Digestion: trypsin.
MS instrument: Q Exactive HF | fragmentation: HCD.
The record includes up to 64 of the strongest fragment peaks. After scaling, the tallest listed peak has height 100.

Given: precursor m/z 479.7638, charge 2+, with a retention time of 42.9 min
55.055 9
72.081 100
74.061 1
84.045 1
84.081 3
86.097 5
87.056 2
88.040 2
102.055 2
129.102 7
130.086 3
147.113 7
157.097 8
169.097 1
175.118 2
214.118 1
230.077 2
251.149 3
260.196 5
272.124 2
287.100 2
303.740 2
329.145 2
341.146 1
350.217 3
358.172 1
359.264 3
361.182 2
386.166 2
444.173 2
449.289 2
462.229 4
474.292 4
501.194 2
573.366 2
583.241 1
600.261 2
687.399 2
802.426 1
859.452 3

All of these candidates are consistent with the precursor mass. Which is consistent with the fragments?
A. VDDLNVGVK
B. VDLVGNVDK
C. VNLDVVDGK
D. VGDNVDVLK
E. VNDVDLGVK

Choice D, VGDNVDVLK. b and y ions with a match: 2 for A, 2 for B, 3 for C, 12 for D and 4 for E.

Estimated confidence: near certain
Annotated peaks: 72.081 V immonium, 157.097 b2, 129.102 a2, 147.113 y1, 86.097 L/I immonium, 260.196 y2, 474.292 y4, 359.264 y3, 84.081 K-NH3 immonium, 859.452 y8, 130.086 y1-NH3, 87.056 N immonium, 444.173 int. DNVD, 600.261 b6, 329.145 int. DNV, 88.040 D immonium, 687.399 y6, 287.100 int. GDN, 386.166 b4, 573.366 y5, 272.124 b3, 230.077 int. DN, 802.426 y7, 214.118 int. NV, 583.241 b6-NH3, 358.172 a4
Probably mixed in: IHVVLGNDETGER (3+, m/z 480.25): 175.118 y1, 251.149 b2, 350.217 b3, 361.182 y3, 449.289 b4, 462.229 y4